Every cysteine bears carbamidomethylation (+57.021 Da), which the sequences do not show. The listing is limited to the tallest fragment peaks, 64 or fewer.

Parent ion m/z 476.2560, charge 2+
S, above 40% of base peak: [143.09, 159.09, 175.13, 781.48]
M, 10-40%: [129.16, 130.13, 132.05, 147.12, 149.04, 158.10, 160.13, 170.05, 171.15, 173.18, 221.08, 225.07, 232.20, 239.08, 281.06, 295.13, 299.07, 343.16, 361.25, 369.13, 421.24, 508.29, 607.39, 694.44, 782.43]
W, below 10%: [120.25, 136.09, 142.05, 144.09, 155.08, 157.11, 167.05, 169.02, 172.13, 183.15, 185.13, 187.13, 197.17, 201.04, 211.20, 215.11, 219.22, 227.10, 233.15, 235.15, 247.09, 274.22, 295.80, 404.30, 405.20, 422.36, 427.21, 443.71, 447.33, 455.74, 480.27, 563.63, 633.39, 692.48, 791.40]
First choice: AVSSWFVR
Conf.: high
Alternatives: none close
Chemical formula: C45H66N12O11; Theoretical neutral mass: 950.4974 Da; Error: +0.0 ppm; Cleavages seen: 6 of 7; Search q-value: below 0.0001; Protein match: Isoleucine--tRNA ligase (ileS, A0QX46); Protein positions: 418-425; Precursor neutral mass: 950.497 Da
Interpreted peaks: y6 (781.48) | a2 (143.09) | immonium W (159.09) | y1 (175.13) | y6 M+1 (782.43) | b2 (171.15) | y4 (607.39) | y3 (421.24) | y5 (694.44) | y1-NH3 (158.10) | y2 (274.22) | y3-NH3 (404.30) | y1-H2O (157.11) | immonium F (120.25)

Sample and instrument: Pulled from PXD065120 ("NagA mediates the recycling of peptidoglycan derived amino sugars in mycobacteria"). The specimen is from Mycolicibacterium smegmatis. Sample conditions: material: whole cells; medium: Middlebrook 7H9; time: mid-exponential phase (OD600 0.8); genotype: wild type. Proteins were digested with trypsin. Instrument used: Orbitrap Fusion. MS2 resolution: low (0.5 m/z tolerance).